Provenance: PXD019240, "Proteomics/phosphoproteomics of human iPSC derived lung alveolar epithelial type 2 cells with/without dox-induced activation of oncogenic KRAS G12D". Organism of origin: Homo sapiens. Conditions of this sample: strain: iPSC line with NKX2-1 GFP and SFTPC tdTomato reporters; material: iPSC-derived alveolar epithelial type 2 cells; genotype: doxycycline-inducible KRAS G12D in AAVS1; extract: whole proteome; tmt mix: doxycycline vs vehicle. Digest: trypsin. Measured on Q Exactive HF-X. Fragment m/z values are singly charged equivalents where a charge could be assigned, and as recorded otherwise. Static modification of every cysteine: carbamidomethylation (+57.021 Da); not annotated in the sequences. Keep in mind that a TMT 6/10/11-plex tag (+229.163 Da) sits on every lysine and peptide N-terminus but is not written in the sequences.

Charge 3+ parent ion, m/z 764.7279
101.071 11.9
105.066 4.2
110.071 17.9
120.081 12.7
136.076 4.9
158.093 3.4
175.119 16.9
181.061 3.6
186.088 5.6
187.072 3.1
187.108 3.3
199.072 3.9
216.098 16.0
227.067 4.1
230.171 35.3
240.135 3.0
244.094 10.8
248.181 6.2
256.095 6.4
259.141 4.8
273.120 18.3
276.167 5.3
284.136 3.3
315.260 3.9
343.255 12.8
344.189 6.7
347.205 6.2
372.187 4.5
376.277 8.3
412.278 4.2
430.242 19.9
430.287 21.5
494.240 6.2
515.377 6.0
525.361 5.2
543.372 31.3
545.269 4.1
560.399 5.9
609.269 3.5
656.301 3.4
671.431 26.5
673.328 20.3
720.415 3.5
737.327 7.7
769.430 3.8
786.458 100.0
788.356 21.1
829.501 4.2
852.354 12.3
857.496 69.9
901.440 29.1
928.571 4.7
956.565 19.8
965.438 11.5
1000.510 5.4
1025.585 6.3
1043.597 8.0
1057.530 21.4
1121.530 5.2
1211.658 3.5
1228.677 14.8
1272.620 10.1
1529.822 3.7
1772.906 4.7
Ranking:
1. LSLQDAVSQGVIDQDM[Oxidation]ATR: 0.99
PTMs: oxidation on M16; Precursor error: -0.5 ppm; Bond coverage: 18 of 18; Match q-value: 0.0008; Protein's organism: Homo sapiens; Order not shown by the fragments: none
Assigned peaks: 101.071 immonium Q; 158.093 y1-NH3; 175.119 y1; 186.088 int(QG); 187.072 int(DA); 187.108 int(VS); 216.098 int(SQ); 230.171 tag ion; 244.094 int(QD); 259.141 y2-NH3; 273.120 int(SQG); 276.167 y2; 315.260 a1; 343.255 b1; 347.205 y3; 372.187 int(VSQG); 412.278 b2-H2O; 430.242 y4-CH4SO; 430.287 b2; 494.240 y4; 515.377 a3; 525.361 b3-H2O; 543.372 b3; 545.269 y5-CH4SO; 609.269 y5; 671.431 b4; 673.328 y6-CH4SO; 737.327 y6; 769.430 b5-NH3; 786.458 b5; 788.356 y7-CH4SO; 829.501 a6; 852.354 y7; 857.496 b6; 901.440 y8-CH4SO; 928.571 a7; 956.565 b7; 965.438 y8; 1000.510 y9-CH4SO; 1025.585 b8-H2O; 1043.597 b8; 1057.530 y10-CH4SO; 1121.530 y10; 1211.658 b10-NH3; 1228.677 b10; 1272.620 y12-CH4SO